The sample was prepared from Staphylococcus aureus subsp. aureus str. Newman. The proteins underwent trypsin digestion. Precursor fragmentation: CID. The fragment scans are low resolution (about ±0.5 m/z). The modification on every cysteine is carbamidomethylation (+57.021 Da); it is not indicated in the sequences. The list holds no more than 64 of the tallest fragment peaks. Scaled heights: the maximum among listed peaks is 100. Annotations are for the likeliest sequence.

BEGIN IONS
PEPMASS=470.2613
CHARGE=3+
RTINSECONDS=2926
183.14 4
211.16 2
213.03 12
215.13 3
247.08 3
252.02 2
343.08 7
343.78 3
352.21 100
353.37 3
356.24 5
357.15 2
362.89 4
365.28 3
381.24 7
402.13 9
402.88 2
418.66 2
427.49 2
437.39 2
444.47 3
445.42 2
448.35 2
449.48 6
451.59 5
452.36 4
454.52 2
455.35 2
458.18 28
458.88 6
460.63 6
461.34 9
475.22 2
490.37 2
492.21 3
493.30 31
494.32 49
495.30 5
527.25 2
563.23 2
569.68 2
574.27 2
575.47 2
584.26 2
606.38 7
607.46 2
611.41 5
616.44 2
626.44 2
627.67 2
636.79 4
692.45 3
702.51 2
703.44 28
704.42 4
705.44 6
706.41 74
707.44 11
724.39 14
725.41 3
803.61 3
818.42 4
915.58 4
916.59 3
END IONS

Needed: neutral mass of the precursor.
1407.762 Da, calculated as (m/z − 1.00728) × 3.

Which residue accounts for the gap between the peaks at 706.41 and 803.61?
Gap: 97.20 | Match: proline (P) | Residue mass: 97.05

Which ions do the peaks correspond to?
352.21 (y6²⁺) | 706.41 (b6) | 494.32 (b4) | 493.30 (y4) | 458.18 (y8²⁺) | 703.44 (y6) | 707.44 (b6 isotope) | 402.13 (b7²⁺) | 381.24 (b3) | 606.38 (y5) | 356.24 (y3) | 495.30 (b4 isotope) | 704.42 (y6 isotope) | 818.42 (y7) | 915.58 (y8) | 803.61 (b7) | 607.46 (y5 isotope)

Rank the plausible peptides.
R(+10.01)DVLPDPIHNSK(+8.01) [0.99]

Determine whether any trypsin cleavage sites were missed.
No missed cleavages.

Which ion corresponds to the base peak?
The peak at m/z 352.21 belongs to y6²⁺, i.e. the last 6 residues (PIHNSK), charge 2+.